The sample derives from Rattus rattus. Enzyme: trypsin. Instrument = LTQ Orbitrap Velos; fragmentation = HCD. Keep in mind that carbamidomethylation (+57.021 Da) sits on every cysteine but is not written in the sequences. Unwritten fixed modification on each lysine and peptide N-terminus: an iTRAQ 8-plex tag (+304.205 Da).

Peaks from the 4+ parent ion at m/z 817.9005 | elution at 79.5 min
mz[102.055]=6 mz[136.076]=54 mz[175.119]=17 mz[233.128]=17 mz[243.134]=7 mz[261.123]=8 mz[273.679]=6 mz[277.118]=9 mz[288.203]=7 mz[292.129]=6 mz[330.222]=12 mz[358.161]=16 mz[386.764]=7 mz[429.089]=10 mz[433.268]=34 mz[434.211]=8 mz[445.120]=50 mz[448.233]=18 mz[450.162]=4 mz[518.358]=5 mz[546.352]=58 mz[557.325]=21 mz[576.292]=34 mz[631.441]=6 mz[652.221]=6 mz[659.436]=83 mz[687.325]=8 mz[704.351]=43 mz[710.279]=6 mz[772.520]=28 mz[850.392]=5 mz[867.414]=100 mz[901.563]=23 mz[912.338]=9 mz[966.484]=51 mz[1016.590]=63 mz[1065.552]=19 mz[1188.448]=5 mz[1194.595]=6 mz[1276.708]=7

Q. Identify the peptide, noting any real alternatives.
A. QLIIEDPYYGNDSDFEVVYQQCLR
Probability correct: 99%

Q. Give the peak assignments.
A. 102.055 = imm(E) | 136.076 = imm(Y) | 175.119 = y1 | 233.128 = PY-CO internal | 243.134 = IE internal | 261.123 = PY internal | 277.118 = FE internal | 288.203 = y2 | 292.129 = YQ internal | 358.161 = IED internal | 433.268 = b1 | 434.211 = y6(2+) | 448.233 = y3 | 450.162 = YGND internal | 518.358 = a2 | 546.352 = b2 | 576.292 = y4 | 631.441 = a3 | 659.436 = b3 | 687.325 = y5-NH3 | 704.351 = y5 | 710.279 = PYYGND internal | 772.520 = b4 | 850.392 = y6-NH3 | 867.414 = y6 | 901.563 = b5 | 966.484 = y7 | 1016.590 = b6 | 1065.552 = y8 | 1194.595 = y9 | 1276.708 = b8

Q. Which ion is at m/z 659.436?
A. You are looking at b3 at m/z 659.436, which corresponds to the first 3 residues (QLI), charge 1+.

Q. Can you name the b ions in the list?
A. b1, b2, b3, b4, b5, b6 and b8.

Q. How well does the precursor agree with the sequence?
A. Theoretical m/z 817.8998; mass error +0.9 ppm.